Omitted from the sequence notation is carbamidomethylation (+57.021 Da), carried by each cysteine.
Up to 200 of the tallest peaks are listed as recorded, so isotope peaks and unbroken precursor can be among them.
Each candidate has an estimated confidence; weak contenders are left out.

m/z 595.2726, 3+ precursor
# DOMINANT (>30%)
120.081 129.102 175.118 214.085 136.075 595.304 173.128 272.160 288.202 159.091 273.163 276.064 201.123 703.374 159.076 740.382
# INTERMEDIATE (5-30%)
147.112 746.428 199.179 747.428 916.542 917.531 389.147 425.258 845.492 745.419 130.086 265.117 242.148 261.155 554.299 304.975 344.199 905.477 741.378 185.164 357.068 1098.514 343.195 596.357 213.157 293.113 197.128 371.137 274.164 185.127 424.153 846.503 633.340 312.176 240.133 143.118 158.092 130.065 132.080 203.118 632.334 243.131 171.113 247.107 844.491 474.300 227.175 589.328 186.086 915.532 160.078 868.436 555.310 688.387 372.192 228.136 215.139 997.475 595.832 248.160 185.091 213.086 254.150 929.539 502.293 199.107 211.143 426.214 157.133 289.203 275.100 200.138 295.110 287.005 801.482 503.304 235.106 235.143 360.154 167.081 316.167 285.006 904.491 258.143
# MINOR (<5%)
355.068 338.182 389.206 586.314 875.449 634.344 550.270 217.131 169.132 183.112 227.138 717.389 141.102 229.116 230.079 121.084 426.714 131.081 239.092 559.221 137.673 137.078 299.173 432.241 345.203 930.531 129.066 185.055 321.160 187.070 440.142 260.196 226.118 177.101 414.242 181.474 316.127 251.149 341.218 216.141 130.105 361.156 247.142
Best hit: FM[+15.9949]EYVTEQWELHR
Confidence: 99%
Precursor mass error: -4.2 ppm
Backbone bonds with an ion: 10 of 12
From protein: Protein regulator of cytokinesis 1 (Prc1, Q99K43)
Taxon: Mus musculus
Order not shown by the fragments: F1-M2, Y4-V5
Assignments:
F immonium: 120.081
F immonium iso1: 121.084
Y immonium: 136.075
Y immonium iso1: 137.078
y1-17: 158.092
W immonium: 159.091
y1: 175.118
b2: 295.110
y2: 312.176
b3-64: 360.154
b3: 424.153
y3: 425.258
y6-17^2: 426.214
y6-17^2 iso1: 426.714
internal-M[+15.9949]EY: 440.142
y4: 554.299
y5: 740.382
y6: 868.436
y7: 997.475
y8: 1098.514

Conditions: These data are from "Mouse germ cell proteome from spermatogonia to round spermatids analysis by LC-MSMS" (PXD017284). The sample material stems from Mus musculus. Digestion enzyme: trypsin. Mass spectrometer Q Exactive HF, fragmentation HCD.